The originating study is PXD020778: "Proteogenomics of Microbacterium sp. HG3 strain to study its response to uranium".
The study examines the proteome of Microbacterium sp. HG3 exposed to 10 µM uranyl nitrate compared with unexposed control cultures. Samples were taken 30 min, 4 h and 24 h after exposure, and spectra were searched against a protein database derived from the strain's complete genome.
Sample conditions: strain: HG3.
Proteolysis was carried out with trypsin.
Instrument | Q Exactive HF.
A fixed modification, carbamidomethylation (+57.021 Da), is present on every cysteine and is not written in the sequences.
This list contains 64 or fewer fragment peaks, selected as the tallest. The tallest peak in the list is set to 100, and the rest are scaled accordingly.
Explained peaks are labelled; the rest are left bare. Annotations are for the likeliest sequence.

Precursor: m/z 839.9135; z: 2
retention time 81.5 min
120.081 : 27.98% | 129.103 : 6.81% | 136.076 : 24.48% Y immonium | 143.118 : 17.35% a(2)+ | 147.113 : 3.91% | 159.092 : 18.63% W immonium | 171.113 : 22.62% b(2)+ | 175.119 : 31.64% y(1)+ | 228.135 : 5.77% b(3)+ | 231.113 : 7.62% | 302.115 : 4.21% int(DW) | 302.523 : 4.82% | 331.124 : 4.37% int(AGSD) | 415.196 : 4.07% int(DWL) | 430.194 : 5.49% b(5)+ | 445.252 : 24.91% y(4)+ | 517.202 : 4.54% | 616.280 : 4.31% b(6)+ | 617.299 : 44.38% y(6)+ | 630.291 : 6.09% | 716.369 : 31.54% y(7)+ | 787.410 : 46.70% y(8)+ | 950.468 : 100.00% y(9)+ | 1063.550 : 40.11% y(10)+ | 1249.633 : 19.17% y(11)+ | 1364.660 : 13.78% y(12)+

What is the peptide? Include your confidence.
VAGSDWLYAVGDVNGR [0.99]

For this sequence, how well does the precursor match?
Taking 839.9128 as the calculated m/z, the error equals +0.8 ppm.

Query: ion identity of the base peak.
Peak at m/z 950.468, assigned y(9)+: the last 9 residues (YAVGDVNGR), charge 1+.

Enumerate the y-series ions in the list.
y1, y4, y6, y7, y8, y9, y10, y11 and y12.

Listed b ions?
b2, b3, b5 and b6.